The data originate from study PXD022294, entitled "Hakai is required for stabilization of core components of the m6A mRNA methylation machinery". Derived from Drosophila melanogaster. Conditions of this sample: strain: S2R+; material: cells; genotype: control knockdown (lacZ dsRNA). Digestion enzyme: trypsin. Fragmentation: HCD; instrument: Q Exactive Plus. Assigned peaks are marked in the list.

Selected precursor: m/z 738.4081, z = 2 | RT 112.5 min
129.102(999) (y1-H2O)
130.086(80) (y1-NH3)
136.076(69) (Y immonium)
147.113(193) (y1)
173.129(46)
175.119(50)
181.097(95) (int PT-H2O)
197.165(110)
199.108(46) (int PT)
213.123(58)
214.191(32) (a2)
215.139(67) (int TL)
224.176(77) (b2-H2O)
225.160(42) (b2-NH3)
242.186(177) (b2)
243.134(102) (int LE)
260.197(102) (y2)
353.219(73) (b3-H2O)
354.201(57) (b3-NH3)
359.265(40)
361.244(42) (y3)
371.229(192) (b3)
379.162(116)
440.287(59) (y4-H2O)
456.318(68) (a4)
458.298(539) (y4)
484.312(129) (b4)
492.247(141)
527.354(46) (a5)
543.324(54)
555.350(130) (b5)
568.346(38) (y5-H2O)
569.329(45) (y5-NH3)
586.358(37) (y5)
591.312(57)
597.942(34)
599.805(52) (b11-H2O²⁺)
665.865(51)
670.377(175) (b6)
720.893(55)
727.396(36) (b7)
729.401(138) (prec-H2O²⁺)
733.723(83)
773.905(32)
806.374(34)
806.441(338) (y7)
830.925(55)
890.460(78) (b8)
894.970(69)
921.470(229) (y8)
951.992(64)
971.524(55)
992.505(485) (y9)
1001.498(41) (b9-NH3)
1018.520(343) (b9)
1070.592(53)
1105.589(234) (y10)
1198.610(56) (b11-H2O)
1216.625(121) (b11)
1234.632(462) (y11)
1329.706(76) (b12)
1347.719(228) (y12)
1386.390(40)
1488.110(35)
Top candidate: KLELADGYQPTLK
ID confidence: confident
Modified residues: none; Calculated monoisotopic mass: 1474.8031 Da; Matched intensity: 83%; Neutral mass: 1474.802 Da